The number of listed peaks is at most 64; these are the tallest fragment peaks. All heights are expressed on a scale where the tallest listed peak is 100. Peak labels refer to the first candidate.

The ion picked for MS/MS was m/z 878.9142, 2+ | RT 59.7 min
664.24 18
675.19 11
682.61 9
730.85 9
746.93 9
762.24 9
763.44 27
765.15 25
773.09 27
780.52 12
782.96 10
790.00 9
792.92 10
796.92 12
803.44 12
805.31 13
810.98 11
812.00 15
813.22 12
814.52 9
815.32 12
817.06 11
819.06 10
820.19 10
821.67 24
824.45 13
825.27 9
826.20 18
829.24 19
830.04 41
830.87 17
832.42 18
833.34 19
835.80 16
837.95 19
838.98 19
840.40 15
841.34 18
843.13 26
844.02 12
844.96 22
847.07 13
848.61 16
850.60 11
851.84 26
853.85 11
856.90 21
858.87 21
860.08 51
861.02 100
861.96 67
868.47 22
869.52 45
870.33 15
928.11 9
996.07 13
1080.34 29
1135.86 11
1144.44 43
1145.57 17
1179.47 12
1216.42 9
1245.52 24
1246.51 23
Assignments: 664.24 = y(6) | 765.15 = y(7) +T | 1080.34 = y(10) +DEA | 1179.47 = y(11) +V | 869.52 = parent-H2O++
Shortlist:
1. ETSFLVDEATTSSQNK | strong
Mods: none; Theoretical neutral mass: 1755.8163 Da; Share of listed intensity explained: 10%; Backbone bonds with an ion: 4 of 15; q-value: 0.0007; Protein match: glutamyl aminopeptidase (PIBRA_LOCUS13424, A0A9P0TTZ2); Location: 542-557; Neutral mass: 1755.814 Da

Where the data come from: Species of origin: Pieris rapae rapae. Sperm from ejaculatory duct separated by panning in PBS with protease inhibitor, pelleted; tryptic peptides on 50 cm PepMap C18, 240 min gradient, Orbitrap Fusion Lumos DDA positive mode, CID MS2; label-free quantification in Proteome Discoverer 2.4. Recorded for this sample: health: wild-caught adult male. The protein sample was treated with trypsin for digestion. The peptide ions were fragmented by CID; the mass spectrometer was Orbitrap Fusion Lumos. Fragments were measured at unit resolution, so match them within 0.5 m/z.